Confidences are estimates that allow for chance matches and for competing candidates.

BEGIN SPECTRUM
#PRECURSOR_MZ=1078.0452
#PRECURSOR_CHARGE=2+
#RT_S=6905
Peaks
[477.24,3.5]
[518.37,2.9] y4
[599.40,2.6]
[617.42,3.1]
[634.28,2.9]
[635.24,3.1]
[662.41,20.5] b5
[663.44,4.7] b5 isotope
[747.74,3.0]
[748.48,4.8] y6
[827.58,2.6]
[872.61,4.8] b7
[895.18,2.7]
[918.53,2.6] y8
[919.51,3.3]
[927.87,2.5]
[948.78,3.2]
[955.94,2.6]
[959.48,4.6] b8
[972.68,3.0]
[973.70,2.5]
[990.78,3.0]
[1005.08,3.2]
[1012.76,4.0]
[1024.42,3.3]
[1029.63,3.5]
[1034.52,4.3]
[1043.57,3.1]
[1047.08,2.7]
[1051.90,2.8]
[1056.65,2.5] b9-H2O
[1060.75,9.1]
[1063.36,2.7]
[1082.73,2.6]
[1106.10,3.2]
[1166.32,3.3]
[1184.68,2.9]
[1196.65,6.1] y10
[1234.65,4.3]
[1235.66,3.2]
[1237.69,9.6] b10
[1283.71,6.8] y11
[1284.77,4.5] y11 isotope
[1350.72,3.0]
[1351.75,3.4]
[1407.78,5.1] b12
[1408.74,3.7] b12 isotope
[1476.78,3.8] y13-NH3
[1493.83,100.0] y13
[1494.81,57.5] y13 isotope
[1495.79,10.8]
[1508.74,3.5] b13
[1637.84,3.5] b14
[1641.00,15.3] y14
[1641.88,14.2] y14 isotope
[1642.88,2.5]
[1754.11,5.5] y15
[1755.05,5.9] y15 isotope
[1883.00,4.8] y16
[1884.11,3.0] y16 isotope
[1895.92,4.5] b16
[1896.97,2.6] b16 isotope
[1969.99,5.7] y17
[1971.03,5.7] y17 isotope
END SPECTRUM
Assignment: [Carbamidomethyl]-KSELFPLSDYGLTEEEIK
Chance of being right: 85%
Other contenders: anything else (15%)
Modified residues: carbamidomethylation on the N-terminus; Elemental formula: C97H151N21O34; Calculated mass: 2154.0732 Da; Matched intensity: 72%; Bonds covered: 12 of 17; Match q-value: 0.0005; Neutral mass: 2154.076 Da; Order taken from the database: P6-L7, D9-Y10, G11-L12, I17-K18

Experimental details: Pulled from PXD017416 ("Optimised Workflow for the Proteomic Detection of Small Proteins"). The sample derives from Bacillus subtilis subsp. subtilis str. 168. Experimental condition: strain: 168 trp+; material: cells; extract: trypsin digest; method: LTQ Orbitrap Elite, CID. Peptides were generated by digestion with trypsin. The data were collected using CID fragmentation. Fragments were measured at unit resolution, so match them within 0.5 m/z.